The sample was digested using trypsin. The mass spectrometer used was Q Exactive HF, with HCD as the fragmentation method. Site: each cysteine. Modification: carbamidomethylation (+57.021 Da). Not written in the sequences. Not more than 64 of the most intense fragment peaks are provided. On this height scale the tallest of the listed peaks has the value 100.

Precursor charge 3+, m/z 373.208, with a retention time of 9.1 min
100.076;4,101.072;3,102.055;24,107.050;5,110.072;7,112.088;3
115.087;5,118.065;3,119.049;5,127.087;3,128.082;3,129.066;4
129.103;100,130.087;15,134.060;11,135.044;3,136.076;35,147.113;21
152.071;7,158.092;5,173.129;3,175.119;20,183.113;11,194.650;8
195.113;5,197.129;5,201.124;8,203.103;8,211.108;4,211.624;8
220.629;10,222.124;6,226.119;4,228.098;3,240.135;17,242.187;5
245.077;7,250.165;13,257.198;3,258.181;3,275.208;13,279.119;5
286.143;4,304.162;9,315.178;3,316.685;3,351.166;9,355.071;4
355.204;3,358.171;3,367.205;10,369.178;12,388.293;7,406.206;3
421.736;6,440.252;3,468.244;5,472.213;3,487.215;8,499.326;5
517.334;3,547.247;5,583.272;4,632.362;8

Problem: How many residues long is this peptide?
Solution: 9 residues long.

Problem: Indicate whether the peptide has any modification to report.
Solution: No, there is none to report.

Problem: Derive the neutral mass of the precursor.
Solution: 1116.602 Da [(m/z − 1.00728) × 3].

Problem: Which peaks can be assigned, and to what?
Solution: 129.10 is y1-H2O+, 102.06 is a1+, 147.11 is y1+, 240.14 is b2-H2O+, 130.09 is y1-NH3+, 275.21 is y2+, 250.17 is y4-H2O++, 369.18 is b3-H2O+, 367.21 is precursor-H2O+++, 632.36 is y5+, 194.65 is y3++, 388.29 is y3+, 421.74 is y7-H2O++, 499.33 is y4-H2O+, 468.24 is b4-H2O+, 583.27 is b5-H2O+, 316.69 is y5++, 517.33 is y4+, 257.20 is y2-H2O+, 258.18 is y2-NH3+

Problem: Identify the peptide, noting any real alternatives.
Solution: EKEVDELKK
Match probability: 0.99

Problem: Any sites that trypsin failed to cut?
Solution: Total missed: 2 (after K2 and K8).

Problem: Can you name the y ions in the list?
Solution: y1, y2, y3, y4 and y5.

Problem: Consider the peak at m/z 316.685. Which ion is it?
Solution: The signal at m/z 316.685 corresponds to y5++, namely the last 5 residues (DELKK), charge 2+.